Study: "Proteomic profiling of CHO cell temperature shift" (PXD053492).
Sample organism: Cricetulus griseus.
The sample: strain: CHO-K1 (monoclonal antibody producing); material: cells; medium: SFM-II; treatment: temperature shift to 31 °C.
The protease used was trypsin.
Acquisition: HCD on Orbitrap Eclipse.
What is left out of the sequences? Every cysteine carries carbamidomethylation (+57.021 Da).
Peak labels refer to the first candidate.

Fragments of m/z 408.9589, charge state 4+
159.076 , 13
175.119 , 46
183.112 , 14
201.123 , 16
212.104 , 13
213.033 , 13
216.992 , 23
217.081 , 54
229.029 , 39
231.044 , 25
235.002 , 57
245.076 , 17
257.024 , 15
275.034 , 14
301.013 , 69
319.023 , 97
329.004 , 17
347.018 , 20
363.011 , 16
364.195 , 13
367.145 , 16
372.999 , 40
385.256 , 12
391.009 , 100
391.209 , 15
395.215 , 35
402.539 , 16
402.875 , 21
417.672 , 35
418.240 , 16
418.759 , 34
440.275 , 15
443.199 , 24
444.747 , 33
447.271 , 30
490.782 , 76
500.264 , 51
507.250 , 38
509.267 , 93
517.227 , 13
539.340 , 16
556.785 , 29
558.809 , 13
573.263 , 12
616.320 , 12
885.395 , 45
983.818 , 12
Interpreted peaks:
- 509.267: y8²⁺
- 500.264: y8-H2O²⁺
- 175.119: y1
- 395.215: y6²⁺
- 444.747: y7²⁺
- 418.240: y3
- 558.809: y9²⁺
- 517.227: b6
- 616.320: y10²⁺
Matches:
1. VGGTSDVEVNEKKDR [0.99]
Formula: C66H113N21O27
Theoretical neutral mass: 1631.8115 Da
Precursor mass error: -3.0 ppm
Intensity explained: 22%
Bonds covered: 7 of 14
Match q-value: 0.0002
Observed mass: 1631.806 Da
Residues the ladder does not order: V1-S5, N10-K12, K13-D14